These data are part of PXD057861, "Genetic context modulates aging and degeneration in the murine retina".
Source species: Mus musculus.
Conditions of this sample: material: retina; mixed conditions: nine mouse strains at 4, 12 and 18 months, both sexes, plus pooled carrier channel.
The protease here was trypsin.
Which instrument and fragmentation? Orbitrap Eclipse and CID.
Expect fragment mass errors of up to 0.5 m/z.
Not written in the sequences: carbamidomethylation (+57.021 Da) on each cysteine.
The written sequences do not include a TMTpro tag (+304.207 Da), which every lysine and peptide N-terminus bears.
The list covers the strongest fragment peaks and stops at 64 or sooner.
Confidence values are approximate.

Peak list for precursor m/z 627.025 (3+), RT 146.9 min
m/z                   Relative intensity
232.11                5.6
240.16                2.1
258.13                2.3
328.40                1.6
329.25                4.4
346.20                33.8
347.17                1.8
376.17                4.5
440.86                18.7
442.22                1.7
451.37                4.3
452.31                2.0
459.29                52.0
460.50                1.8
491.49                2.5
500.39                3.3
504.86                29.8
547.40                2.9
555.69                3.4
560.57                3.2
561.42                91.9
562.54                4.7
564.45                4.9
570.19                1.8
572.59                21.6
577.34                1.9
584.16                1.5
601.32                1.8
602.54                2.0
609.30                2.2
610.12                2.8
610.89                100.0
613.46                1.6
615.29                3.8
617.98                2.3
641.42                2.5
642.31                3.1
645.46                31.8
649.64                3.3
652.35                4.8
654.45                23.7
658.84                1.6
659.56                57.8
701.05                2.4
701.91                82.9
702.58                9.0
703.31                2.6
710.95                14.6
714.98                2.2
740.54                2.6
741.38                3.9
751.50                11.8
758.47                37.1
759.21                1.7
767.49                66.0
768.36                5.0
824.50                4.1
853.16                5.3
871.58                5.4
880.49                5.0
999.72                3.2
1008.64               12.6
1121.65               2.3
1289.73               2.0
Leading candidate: FAEVEQLVSLLNGR, probability 0.99
Monoisotopic mass: 1878.0536 Da
Matched intensity: 86%
Organism: Mus musculus
Marked peaks: [(232.11, "y2"), (346.20, "y3"), (459.29, "y4"), (659.56, "y6"), (758.47, "y7"), (871.58, "y8"), (999.72, "y9"), (500.39, "y9^2"), (652.35, "b3"), (751.50, "b4"), (880.49, "b5"), (440.86, "b5^2"), (1008.64, "b6"), (504.86, "b6^2"), (1121.65, "b7"), (561.42, "b7^2"), (610.89, "b8^2"), (654.45, "b9^2"), (710.95, "b10^2"), (767.49, "b11^2"), (824.50, "b12^2"), (853.16, "b13^2"), (329.25, "y3-NH3"), (641.42, "y6-H2O"), (642.31, "y6-NH3"), (740.54, "y7-H2O"), (491.49, "y9-H2O^2"), (645.46, "b9-H2O^2"), (701.91, "b10-H2O^2")]